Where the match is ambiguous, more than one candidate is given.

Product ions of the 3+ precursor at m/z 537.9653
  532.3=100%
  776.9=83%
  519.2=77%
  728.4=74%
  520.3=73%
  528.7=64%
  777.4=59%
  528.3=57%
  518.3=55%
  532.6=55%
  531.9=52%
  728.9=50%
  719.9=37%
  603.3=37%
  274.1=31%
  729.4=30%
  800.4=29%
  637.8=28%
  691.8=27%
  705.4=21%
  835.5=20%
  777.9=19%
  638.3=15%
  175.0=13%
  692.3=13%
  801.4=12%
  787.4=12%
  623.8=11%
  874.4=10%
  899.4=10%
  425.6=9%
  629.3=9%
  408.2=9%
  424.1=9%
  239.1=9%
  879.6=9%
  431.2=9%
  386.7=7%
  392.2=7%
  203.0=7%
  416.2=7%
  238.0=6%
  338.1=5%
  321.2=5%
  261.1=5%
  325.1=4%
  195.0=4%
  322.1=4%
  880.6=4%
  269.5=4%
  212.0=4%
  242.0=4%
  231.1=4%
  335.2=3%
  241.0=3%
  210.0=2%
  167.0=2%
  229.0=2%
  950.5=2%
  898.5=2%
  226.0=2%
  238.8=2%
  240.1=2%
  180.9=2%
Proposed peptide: RPQRVTSALAGHYR
Reliability: secure
Formula: C69H114N26O19
Monoisotopic mass: 1610.8754 Da
Share of listed intensity explained: 25%
From protein: Large ribosomal subunit protein uL3 (rplC, A0A1E7YTU7)
Location: 57-70
Precursor neutral mass: 1610.874 Da
Residues the ladder does not order: P2-T6, A8-L9, G11-H12
Annotation:
175.0: y1
226.0: a2
321.2: y2-NH3
338.1: y2
425.6: b12^3+
532.3: y4
603.3: y5
629.3: b12-NH3^2+ or b12-H2O^2+
637.8: b12^2+
719.9: b13^2+
728.4: y13^2+
787.4: y7
874.4: y8

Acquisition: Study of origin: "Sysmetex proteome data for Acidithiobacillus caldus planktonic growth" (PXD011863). Organism(s): Acidithiobacillus caldus. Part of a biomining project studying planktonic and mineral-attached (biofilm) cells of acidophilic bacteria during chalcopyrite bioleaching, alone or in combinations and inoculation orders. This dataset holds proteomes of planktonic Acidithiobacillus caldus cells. Experimental condition: material: planktonic cells. Protease for the digest: trypsin. MS instrument: LTQ Orbitrap Elite. Fragment tolerance: 0.5 m/z.